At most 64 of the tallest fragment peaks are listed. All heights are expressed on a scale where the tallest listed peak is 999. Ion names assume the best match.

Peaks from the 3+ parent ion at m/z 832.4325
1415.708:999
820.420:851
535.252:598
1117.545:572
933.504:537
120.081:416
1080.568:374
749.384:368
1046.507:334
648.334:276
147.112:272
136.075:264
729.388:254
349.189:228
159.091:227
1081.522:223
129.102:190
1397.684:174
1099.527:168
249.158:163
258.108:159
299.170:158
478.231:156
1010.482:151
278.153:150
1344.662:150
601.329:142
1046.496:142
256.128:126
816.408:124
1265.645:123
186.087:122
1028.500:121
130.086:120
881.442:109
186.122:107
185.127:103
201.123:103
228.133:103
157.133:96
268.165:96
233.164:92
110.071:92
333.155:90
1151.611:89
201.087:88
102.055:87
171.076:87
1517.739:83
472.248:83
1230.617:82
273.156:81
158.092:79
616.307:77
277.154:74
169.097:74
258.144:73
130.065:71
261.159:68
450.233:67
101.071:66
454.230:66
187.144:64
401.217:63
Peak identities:
  1415.708 b14
  820.420 y8
  535.252 y5
  1117.545 b11
  933.504 y9
  120.081 imm(F)
  1080.568 y10
  749.384 y7
  1046.507 b10
  648.334 y6
  147.112 y1
  729.388 b7
  349.189 y3
  129.102 y1-H2O
  1099.527 b11-H2O
  258.108 internal-GEA
  299.170 internal-ALN
  478.231 y4
  278.153 y2
  1344.662 b13
  601.329 b6
  1265.645 y12
  186.087 internal-NA
  1028.500 b10-H2O
  130.086 y1-NH3
  185.127 internal-AL
  201.123 internal-LS
  228.133 internal-LN
  157.133 internal-AL-CO
  233.164 internal-FI-CO
  333.155 internal-NAF
  1151.611 y11
  201.087 internal-EA
  102.055 imm(E)
  472.248 internal-SK(cam)AQ
  1230.617 b12
  273.156 internal-SK(cam)
  158.092 internal-NA-CO
  258.144 b3
  261.159 internal-FI
  450.233 b9-H2O++
  101.071 imm(Q)
What it could be:
- SGLSK(cam)AQSTEALNAFIATIGEAMK (prob. 70%)
Measured neutral mass: 2494.276 Da

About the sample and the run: The proteins underwent trypsin digestion. For these measurements the instrument was Q Exactive. Note that fragments of known charge are reported as if singly charged.